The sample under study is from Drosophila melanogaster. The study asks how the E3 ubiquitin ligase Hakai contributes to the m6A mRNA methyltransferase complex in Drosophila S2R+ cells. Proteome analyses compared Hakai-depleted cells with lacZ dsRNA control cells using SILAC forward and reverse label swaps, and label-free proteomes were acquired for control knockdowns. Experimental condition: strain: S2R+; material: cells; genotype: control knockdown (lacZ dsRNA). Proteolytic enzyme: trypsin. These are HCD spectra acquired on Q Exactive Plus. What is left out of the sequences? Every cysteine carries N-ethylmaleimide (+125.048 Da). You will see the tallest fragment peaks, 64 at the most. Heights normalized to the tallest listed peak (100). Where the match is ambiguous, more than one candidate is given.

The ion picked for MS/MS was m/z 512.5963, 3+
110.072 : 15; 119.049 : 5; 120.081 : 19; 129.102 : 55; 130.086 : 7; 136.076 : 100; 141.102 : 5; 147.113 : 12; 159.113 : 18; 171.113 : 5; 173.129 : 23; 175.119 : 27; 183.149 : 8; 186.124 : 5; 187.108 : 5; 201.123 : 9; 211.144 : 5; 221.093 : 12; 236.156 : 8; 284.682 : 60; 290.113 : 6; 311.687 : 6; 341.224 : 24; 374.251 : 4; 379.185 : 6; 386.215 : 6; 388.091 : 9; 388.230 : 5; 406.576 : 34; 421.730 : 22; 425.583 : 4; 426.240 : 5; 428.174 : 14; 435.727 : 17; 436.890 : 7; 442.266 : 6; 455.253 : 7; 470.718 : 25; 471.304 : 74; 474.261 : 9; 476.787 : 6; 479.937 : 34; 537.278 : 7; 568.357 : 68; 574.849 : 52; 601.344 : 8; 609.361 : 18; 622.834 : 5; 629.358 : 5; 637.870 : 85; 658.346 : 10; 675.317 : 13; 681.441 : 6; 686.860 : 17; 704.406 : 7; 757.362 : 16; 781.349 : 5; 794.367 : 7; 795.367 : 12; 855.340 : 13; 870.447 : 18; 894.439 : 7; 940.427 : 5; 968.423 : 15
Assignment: YGS[Phospho]PVRDLPPAKR
Estimated probability: 0.99
Other contenders: nothing close
Molecular formula: C65H107N20O21P
Mass error: +0.9 ppm
From protein: Serrate RNA effector molecule homolog (Ars2, Q9V9K7)
Residues the ladder does not order: P4-V5, R6-D7, A11-K12
Annotated peaks:
110.072 : 15 [?]; 119.049 : 5 [?]; 120.081 : 19 [?]; 129.102 : 55 [?]; 130.086 : 7 [?]; 136.076 : 100 [Y immonium]; 141.102 : 5 [?]; 147.113 : 12 [?]; 159.113 : 18 [?]; 171.113 : 5 [?]; 173.129 : 23 [?]; 175.119 : 27 [y1]; 183.149 : 8 [LP-CO internal]; 186.124 : 5 [?]; 187.108 : 5 [?]; 201.123 : 9 [?]; 211.144 : 5 [LP internal]; 221.093 : 12 [b2]; 236.156 : 8 [y4^2]; 284.682 : 60 [y5^2]; 290.113 : 6 [b3-H3PO4]; 311.687 : 6 [?]; 341.224 : 24 [y6^2]; 374.251 : 4 [y3]; 379.185 : 6 [b7-H3PO4^2]; 386.215 : 6 [?]; 388.091 : 9 [b3]; 388.230 : 5 [?]; 406.576 : 34 [?]; 421.730 : 22 [?]; 425.583 : 4 [?]; 426.240 : 5 [?]; 428.174 : 14 [b7^2]; 435.727 : 17 [b8-H3PO4^2]; 436.890 : 7 [?]; 442.266 : 6 [?]; 455.253 : 7 [?]; 470.718 : 25 [?]; 471.304 : 74 [y4]; 474.261 : 9 [?]; 476.787 : 6 [y8^2]; 479.937 : 34 [parent-H3PO4^3]; 537.278 : 7 [?]; 568.357 : 68 [y5]; 574.849 : 52 [y10^2]; 601.344 : 8 [?]; 609.361 : 18 [y11-H3PO4^2]; 622.834 : 5 [?]; 629.358 : 5 [?]; 637.870 : 85 [y12-H3PO4^2]; 658.346 : 10 [y11^2]; 675.317 : 13 [?]; 681.441 : 6 [y6]; 686.860 : 17 [y12^2]; 704.406 : 7 [?]; 757.362 : 16 [b7-H3PO4]; 781.349 : 5 [?]; 794.367 : 7 [?]; 795.367 : 12 [?]; 855.340 : 13 [b7]; 870.447 : 18 [b8-H3PO4]; 894.439 : 7 [?]; 940.427 : 5 [a8]; 968.423 : 15 [b8]